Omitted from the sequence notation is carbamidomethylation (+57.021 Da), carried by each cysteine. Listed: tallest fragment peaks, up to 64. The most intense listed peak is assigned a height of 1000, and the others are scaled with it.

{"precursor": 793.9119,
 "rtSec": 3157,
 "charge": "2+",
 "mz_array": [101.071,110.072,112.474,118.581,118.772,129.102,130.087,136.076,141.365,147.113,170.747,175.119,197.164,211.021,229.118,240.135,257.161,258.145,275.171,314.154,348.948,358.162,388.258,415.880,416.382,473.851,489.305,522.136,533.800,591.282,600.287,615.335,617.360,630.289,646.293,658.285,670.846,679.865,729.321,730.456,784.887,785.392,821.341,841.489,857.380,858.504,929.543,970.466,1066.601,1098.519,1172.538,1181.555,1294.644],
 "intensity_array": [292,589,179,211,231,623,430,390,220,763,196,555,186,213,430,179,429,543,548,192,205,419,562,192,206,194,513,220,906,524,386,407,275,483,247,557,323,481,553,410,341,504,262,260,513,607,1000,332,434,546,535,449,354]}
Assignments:
y(8) 929.543
y(9)²⁺ 533.800
y(1) 147.113
y(1)-H2O 129.102
y(7) 858.504
imm(H) 110.072
y(3) 388.258
b(5) 658.285
b(6) 729.321
y(2) 275.171
b(9) 1098.519
y(2)-NH3 258.145
b(10)-H2O²⁺ 591.282
b(7) 857.380
y(4) 489.305
precursor-NH3²⁺ 785.392
a(5) 630.289
y(11)²⁺ 679.865
b(10)-H2O 1181.555
y(9) 1066.601
b(2) 229.118
y(1)-NH3 130.087
y(2)-H2O 257.161
b(3) 358.162
y(10)²⁺ 615.335
imm(Y) 136.076
b(10)²⁺ 600.287
b(11)-H2O 1294.644
b(8) 970.466
y(11)-H2O²⁺ 670.846
imm(Q) 101.071
y(5) 617.360
y(7)-NH3 841.489
Candidates:
  LDEYHAQLQTLQK | secure, 99%
PTMs: none
Chemical formula: C70H111N19O23
Monoisotopic mass: 1585.8100 Da
Mass error: -0.5 ppm
Explained intensity: 76%
Backbone bonds with an ion: 11 of 12
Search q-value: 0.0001
Neutral mass: 1585.809 Da
Residues the ladder does not order: L1-D2

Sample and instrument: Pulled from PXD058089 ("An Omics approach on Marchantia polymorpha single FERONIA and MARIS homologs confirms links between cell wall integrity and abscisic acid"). Taxonomy: Marchantia polymorpha. The enzyme used for digestion was trypsin. The peptide ions were fragmented by HCD; the mass spectrometer was Q Exactive Plus.